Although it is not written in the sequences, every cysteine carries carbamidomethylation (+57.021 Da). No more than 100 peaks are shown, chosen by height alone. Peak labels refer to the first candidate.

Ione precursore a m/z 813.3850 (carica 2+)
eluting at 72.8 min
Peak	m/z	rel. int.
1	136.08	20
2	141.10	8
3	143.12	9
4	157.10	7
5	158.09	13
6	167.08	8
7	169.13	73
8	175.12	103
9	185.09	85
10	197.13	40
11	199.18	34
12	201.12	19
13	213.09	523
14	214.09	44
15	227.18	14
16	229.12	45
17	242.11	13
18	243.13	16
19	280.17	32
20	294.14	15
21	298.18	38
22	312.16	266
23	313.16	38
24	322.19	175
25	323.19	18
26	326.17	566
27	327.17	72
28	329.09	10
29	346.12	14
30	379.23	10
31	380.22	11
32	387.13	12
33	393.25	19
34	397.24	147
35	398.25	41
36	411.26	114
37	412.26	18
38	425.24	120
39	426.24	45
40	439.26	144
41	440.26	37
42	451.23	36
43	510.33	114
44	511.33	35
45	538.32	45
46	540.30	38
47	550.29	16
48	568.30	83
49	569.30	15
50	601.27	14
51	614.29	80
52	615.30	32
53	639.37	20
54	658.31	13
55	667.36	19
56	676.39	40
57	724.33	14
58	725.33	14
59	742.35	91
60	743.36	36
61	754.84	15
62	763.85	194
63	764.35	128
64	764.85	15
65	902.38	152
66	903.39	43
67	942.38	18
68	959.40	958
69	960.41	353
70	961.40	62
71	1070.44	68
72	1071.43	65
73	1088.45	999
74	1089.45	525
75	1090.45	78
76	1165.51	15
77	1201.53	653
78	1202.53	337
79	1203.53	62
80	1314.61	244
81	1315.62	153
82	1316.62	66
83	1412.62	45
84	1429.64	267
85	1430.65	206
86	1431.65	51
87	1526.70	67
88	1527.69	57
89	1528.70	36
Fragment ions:
y1 175.12
y2 322.19
y3 451.23
y4 614.29
y5 742.35
y6 902.38
y7 959.40
y8 1088.45
y9 1201.53
y9^2 601.27
y10 1314.61
y11 1429.64
y12 1526.70
y12^2 763.85
b2 197.13
b3 312.16
b4 425.24
b5 538.32
b6 667.36
y1-17 158.09
y5-18 724.33
y5-17 725.33
y7-17 942.38
y8-18 1070.44
y11-17 1412.62
y12-18^2 754.84
b3-18 294.14
a2 169.13
a4 397.24
a5 510.33
a6 639.37
int. PD-28 185.09
int. LL-28 199.18
int. DL-28 201.12
int. PD 213.09
int. LL 227.18
int. DL 229.12
int. LE 243.13
int. PDL 326.17
int. GCQ 346.12
int. PDLL 439.26
int. PDLLE 568.30
immonium Y 136.08
int. PD isotope 214.09
b3 isotope 313.16
y2 isotope 323.19
int. PDL isotope 327.17
a4 isotope 398.25
b4 isotope 426.24
int. PDLL isotope 440.26
a5 isotope 511.33
int. PDLLE isotope 569.30
y4 isotope 615.30
y5 isotope 743.36
y12^2 isotope 764.35
y12^2 2nd isotope 764.85
y6 isotope 903.39
y7 isotope 960.41
y8-18 isotope 1071.43
y8 isotope 1089.45
y8 2nd isotope 1090.45
y9 isotope 1202.53
y9 2nd isotope 1203.53
y10 isotope 1315.62
y10 2nd isotope 1316.62
y11 isotope 1430.65
y11 2nd isotope 1431.65
y12 isotope 1527.69
y12 2nd isotope 1528.70
Top hit: VPDLLEGCQYEFR - firm, 99%
Molecular formula: C72H108N18O23S
Calculated monoisotopic mass: 1624.7555 Da
Intensity explained: 95%
Backbone bonds with an ion: 12 of 12
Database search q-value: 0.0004
Source protein: Titin (Ttn, A2ASS6)
Location: 18862-18874
Precursor neutral mass: 1624.755 Da

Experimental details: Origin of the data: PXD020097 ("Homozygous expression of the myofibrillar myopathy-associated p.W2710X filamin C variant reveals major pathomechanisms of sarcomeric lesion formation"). Organism(s): Mus musculus. The sample: material: soleus muscle fiber sarcoplasm, laser-microdissected; extract: tryptic digest. Cleavage enzyme: trypsin. Tandem mass spectra were obtained on Q Exactive.